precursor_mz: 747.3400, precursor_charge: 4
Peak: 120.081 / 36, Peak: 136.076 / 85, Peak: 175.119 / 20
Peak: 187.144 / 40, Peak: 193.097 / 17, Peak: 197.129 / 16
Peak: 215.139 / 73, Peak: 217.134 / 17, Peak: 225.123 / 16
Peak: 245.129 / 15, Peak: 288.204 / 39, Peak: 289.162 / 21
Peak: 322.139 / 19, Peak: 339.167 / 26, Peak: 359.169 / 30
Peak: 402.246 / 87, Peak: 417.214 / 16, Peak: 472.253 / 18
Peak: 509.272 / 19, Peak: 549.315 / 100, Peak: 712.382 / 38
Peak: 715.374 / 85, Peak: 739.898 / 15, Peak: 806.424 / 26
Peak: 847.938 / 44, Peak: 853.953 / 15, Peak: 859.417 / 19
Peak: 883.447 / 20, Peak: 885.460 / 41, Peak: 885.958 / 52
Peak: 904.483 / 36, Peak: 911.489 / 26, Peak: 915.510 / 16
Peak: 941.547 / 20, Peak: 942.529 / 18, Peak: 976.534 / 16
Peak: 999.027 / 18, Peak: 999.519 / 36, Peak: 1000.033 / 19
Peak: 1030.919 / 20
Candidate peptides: {"ITPFNLQEEMEEGHFDADGNYFLNR": "high"}
Mass error: +2.3 ppm
Bonds covered: 7 of 24
Species: Homo sapiens
Observed mass: 2985.331 Da
Peak annotations: 120.08 is Imm-F; 136.08 is Imm-Y; 175.12 is y1; 187.14 is a2; 197.13 is b2-H2O; 215.14 is b2; 217.13 is int. PF-CO; 245.13 is int. PF; 289.16 is y2; 359.17 is int. PFN; 402.25 is y3; 472.25 is int. PFNL; 549.32 is y4; 712.38 is y5; 883.45 is y7

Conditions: The biological material was derived from Homo sapiens. Digestion enzyme: trypsin. Note that fragmentation was by HCD.